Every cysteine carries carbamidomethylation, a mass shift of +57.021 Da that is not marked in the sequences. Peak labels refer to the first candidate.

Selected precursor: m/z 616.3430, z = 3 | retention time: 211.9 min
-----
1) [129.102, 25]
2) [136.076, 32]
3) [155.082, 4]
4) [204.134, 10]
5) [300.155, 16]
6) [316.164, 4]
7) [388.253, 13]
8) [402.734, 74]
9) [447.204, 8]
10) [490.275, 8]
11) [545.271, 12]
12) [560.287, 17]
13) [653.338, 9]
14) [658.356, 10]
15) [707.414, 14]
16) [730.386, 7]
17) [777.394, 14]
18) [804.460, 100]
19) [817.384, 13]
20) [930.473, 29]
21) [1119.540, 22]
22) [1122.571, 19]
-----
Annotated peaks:
- 129.102: y1-H2O
- 155.082: int(PG)
- 316.164: int(PFA)
- 402.734: y7++
- 447.204: int(PFAM)
- 545.271: int(PGDFK)
- 560.287: b5
- 658.356: int(PGDFKI)
- 707.414: y6
- 730.386: b7
- 804.460: y7
- 930.473: b9
Assignment: IPFAMIGAELPGDFKIK (prob. 0.90)
Elemental formula: C88H139N19O22S
Monoisotopic mass: 1846.0063 Da
Intensity explained: 66%
Backbone bonds with an ion: 5 of 16
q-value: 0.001
Protein: Phenylalanine--tRNA ligase beta subunit (pheT, Q88K22)
Position in protein: 89-105
Observed mass: 1846.007 Da
Stretches of unproven order: I1-M5, I6-G7, A8-E9, G12-K17

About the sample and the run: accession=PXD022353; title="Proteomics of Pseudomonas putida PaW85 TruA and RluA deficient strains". Sample origin: Pseudomonas putida KT2440. Recorded for this sample: strain: PaW85 (KT2440 isogenic); material: whole cells; genotype: wild type; medium: M9 glucose + casamino acids; time: mid-log phase. Enzyme used for proteolysis: trypsin. Instrument: LTQ Orbitrap XL.